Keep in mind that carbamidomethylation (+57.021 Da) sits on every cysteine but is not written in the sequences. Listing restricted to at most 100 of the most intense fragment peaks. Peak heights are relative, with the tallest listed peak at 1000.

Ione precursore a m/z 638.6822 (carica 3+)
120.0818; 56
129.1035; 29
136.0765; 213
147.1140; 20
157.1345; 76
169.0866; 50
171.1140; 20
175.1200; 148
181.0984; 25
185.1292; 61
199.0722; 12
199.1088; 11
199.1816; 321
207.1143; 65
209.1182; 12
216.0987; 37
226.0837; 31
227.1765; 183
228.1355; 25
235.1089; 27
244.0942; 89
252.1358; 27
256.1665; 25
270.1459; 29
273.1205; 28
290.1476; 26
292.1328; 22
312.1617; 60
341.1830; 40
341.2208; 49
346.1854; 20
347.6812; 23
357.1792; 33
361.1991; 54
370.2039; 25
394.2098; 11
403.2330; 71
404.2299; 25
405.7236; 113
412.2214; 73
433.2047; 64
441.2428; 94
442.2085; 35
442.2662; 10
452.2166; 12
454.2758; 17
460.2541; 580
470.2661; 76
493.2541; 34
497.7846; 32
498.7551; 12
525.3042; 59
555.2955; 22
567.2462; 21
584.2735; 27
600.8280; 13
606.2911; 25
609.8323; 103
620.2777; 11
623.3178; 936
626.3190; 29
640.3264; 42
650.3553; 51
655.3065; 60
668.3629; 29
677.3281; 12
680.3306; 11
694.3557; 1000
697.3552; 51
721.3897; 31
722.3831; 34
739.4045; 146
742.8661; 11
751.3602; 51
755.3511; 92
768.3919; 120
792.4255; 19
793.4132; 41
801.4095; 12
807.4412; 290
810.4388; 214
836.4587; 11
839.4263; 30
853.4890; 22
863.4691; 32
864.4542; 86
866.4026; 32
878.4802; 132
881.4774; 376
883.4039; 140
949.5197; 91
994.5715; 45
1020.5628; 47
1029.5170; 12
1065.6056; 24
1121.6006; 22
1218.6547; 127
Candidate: [+42.0106]-LPIINEATAAAIAYGLDR
Confidence: 90%
Modifications: acetylation on the N-terminus; Calculated monoisotopic mass: 1913.0258 Da; Mass error: -0.6 ppm; Bond coverage: 11 of 17; Protein match: Putative heat shock 70 kDa protein 7 (HSPA7, P48741)
Ion assignments:
Y immonium 136.0765
internal-AI-CO 157.1345
internal-GL 171.1140
y1+ 175.1200
internal-AI 185.1292
internal-II-CO 199.1816
internal-AY-CO 207.1143
internal-NE-CO 216.0987
internal-NE-H2O 226.0837
internal-II 227.1765
internal-IN 228.1355
internal-AY 235.1089
internal-NE 244.0942
internal-AAI 256.1665
y2-NH3+ 273.1205
y2+ 290.1476
internal-AYG 292.1328
y5++ 312.1617
internal-IIN 341.2208
y6++ 347.6812
internal-INE 357.1792
y3+ 403.2330
y4+ 460.2541
internal-IINE 470.2661
y5-NH3+ 606.2911
y5+ 623.3178
y6-NH3+ 677.3281
y6+ 694.3557
y7+ 807.4412
y8+ 878.4802
y9+ 949.5197
y10+ 1020.5628
y11+ 1121.6006

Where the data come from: This one is from Homo sapiens. Fragmentation technique: HCD.